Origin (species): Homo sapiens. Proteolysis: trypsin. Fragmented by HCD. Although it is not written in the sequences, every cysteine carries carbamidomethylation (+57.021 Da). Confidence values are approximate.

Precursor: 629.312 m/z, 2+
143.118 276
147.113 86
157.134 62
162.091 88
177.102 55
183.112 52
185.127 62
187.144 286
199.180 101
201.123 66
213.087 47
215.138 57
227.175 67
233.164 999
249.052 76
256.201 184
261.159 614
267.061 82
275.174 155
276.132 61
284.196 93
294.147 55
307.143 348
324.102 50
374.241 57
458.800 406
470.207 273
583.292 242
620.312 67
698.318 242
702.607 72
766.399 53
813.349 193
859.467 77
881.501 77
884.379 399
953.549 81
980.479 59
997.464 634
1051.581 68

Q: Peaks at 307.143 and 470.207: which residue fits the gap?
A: A gap of 163.064 fits tyrosine (Y), residue mass 163.063.

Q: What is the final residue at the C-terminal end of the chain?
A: Residue: lysine (K).

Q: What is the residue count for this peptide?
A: 10 residues.

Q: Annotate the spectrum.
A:
* 147.113 = y1 +K
* 307.143 = y2 +C
* 470.207 = y3 +Y
* 583.292 = y4 +L
* 698.318 = y5 +N(+0.98)
* 813.349 = y6 +D
* 884.379 = y7 +A
* 997.464 = y8 +L
* 261.159 = b2 +FL
* 374.241 = b3 +L
* 233.164 = a2
* 620.312 = precursor-H2O++
* 157.134 = LA-CO internal
* 185.127 = LA internal
* 199.180 = LL-CO internal
* 227.175 = LL internal
* 324.102 = YC internal

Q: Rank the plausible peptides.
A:
* FLLADN(+0.98)LYCK - 99%

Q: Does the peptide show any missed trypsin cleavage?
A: None present.

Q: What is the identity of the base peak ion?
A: The peak at m/z 233.164 is assigned to a2, which represents the first 2 residues (FL), charge 1+, minus CO.

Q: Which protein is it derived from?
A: Prefoldin subunit 3 (VBP1, P61758), residues 105 to 114.